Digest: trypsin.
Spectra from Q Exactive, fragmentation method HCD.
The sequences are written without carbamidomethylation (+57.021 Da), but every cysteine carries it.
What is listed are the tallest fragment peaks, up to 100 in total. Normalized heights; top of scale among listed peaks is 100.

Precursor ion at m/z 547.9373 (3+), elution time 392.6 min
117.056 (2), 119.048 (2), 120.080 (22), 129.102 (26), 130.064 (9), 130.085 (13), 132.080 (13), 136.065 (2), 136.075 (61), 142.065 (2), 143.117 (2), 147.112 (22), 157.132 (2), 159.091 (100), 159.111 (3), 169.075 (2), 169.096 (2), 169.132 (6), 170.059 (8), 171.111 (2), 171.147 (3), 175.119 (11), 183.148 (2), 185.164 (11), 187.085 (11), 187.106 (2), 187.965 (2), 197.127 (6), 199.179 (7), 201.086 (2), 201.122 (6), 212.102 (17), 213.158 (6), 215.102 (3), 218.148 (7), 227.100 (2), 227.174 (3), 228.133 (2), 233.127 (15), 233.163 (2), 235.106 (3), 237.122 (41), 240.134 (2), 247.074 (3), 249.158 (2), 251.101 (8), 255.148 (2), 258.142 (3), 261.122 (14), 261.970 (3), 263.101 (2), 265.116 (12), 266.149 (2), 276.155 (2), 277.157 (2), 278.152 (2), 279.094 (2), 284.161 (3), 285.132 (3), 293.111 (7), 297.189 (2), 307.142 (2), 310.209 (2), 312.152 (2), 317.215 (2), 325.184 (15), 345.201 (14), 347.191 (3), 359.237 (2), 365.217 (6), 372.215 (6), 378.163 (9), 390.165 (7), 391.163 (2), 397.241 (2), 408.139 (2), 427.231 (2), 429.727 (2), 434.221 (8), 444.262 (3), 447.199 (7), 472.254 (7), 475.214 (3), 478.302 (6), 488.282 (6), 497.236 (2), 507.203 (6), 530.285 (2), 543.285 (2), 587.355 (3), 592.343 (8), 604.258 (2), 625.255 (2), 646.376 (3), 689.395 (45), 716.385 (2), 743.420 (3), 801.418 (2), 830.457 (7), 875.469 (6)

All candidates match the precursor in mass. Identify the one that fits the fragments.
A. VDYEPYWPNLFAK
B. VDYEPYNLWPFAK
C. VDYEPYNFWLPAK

VDYEPYWPNLFAK, option A.

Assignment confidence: 99%
Ion assignments:
  120.080 Imm-F
  129.102 y1-H2O
  130.085 y1-NH3
  136.075 Imm-Y
  147.112 y1
  159.091 Imm-W
  187.106 a2
  201.122 y2-NH3
  212.102 int(PN)
  215.102 b2
  218.148 y2
  227.100 int(EP)
  228.133 int(NL)
  233.127 int(PY-CO)
  251.101 int(DY-CO)
  261.122 int(PY)
  265.116 int(YE-CO)
  279.094 int(DY)
  293.111 int(YE)
  325.184 int(PNL)
  345.201 y6++
  365.217 y3
  378.163 b3
  390.165 int(YEP)
  408.139 int(DYE)
  429.727 y7-NH3++
  447.199 int(PYW)
  472.254 int(PNLF)
  478.302 y4
  507.203 b4
  592.343 y5
  604.258 b5
  689.395 y6
  875.469 y7